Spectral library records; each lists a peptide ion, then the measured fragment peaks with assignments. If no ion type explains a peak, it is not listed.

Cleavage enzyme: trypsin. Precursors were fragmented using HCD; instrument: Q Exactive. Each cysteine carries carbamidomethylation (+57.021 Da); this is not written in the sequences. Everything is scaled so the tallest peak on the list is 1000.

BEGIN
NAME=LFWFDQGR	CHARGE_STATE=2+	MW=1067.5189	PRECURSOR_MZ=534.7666
|m/e|Intensity|ion|
|:---|:---|:---|
|84.045|97|Q-NH3 immonium|
|86.097|1000|L/I immonium|
|88.040|23|D immonium|
|101.071|31|Q immonium|
|120.081|524|F immonium|
|159.091|179|W immonium|
|175.118|116|y1|
|233.164|265|a2|
|261.158|79|b2|
|334.152|19|internal FW|
|360.197|105|y3|
|396.175|91|y6-NH3^2|
|475.222|76|y4|
|622.289|152|y5|
|808.369|342|y6|
|955.434|25|y7|
END
Confidence: 99%

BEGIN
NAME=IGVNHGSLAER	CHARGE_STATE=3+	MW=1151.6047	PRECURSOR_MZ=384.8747
|m/e|Intensity|ion|
|:---|:---|:---|
|84.045|34|E-H2O immonium|
|86.097|1000|L/I immonium|
|87.056|31|N immonium|
|110.071|94|H immonium|
|129.102|137|internal GV-CO|
|143.117|31|a2|
|157.096|31|internal GV|
|158.092|15|y1-NH3|
|171.112|86|b2|
|173.128|75|internal SL-CO|
|175.118|136|y1|
|201.122|37|internal SL|
|224.113|13|internal NH-CO|
|252.107|50|internal NH|
|304.161|17|y2|
|375.197|29|y3|
|376.195|14|y7-H2O^2|
|408.197|32|internal GVNH|
|433.709|63|y8-NH3^2|
|442.220|158|y8^2|
|483.242|30|y9-NH3^2|
|488.279|15|y4|
|491.753|41|y9^2|
|511.259|40|y10-H2O^2|
|511.753|139|y10-NH3^2|
|520.265|479|y10^2|
|575.311|60|y5|
|632.333|271|y6|
|769.394|58|y7|
|883.426|37|y8|
END
Confidence: 99%

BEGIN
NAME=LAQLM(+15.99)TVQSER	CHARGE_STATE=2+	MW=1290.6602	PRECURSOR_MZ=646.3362
|m/e|Intensity|ion|
|:---|:---|:---|
|101.071|978|Q immonium|
|157.133|447|a2|
|175.118|389|y1|
|185.128|549|b2|
|200.102|271|internal AQ|
|201.123|133|internal TV|
|214.153|145|internal QL-CO|
|216.096|126|internal QS|
|242.149|244|internal QL|
|304.160|107|y2|
|313.186|1000|b3|
|391.192|500|y3|
|426.270|151|b4|
|490.245|139|y8^2|
|519.251|648|y4|
|545.268|824|y9-H2O^2|
|554.270|285|y9^2|
|573.308|100|b5|
|589.798|127|y10^2|
|618.316|411|y5|
|719.365|872|y6|
|802.400|453|y7-CH4SO|
|866.400|982|y7|
|915.489|362|y8-CH4SO|
|979.482|791|y8|
|1090.524|115|y9-NH3|
|1107.538|207|y9|
END
Confidence: 99%

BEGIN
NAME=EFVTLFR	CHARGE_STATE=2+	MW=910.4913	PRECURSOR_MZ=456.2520
|m/e|Intensity|ion|
|:---|:---|:---|
|72.081|934|V immonium|
|74.061|71|T immonium|
|84.045|75|E-H2O immonium|
|86.097|1000|L/I immonium|
|102.055|83|a1|
|112.087|37|R-NH3 immonium|
|120.080|399|F immonium|
|173.128|35|internal VT-CO|
|175.118|367|y1|
|183.112|26|internal VT-H2O|
|187.143|146|internal TL-CO|
|197.128|27|internal TL-H2O|
|201.123|100|internal VT|
|215.138|121|internal TL|
|249.123|220|a2|
|259.106|37|b2-H2O|
|277.117|39|b2|
|305.158|28|y2-NH3|
|322.185|173|y2|
|358.175|33|b3-H2O|
|435.267|174|y3|
|459.221|26|b4-H2O|
|536.316|455|y4|
|635.385|316|y5|
END
Confidence: 98%

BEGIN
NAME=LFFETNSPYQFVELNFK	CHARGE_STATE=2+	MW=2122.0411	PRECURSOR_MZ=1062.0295
|m/e|Intensity|ion|
|:---|:---|:---|
|147.112|99|y1|
|233.164|356|a2|
|249.122|98|internal FE-CO|
|261.159|596|b2|
|277.117|276|internal FE|
|294.180|174|y2|
|295.143|92|internal FF|
|303.129|63|internal TNS|
|360.154|112|internal FET-H2O|
|378.165|125|internal FET|
|389.181|79|internal PYQ|
|391.196|67|y3-NH3|
|408.224|511|b3|
|424.184|98|internal FFE|
|509.277|76|a4|
|521.306|283|y4|
|537.268|128|b4|
|620.305|83|b5-H2O|
|635.315|72|internal PYQFV|
|642.831|75|y10^2|
|650.348|417|y5|
|735.337|65|b6-NH3|
|749.418|214|y6|
|752.355|71|b6|
|764.355|92|internal PYQFVE|
|821.374|88|b7-H2O|
|822.366|91|b7-NH3|
|839.388|136|b7|
|896.485|288|y7|
|1007.518|72|y8-NH3|
|1024.544|130|y8|
|1187.598|88|y9|
|1267.633|65|y10-NH3|
|1284.657|1000|y10|
|1371.691|428|y11|
|1485.731|322|y12|
|1569.754|86|y13-NH3|
|1586.778|316|y13|
|1715.815|128|b14|
|1862.892|73|y15|
END
Confidence: 99%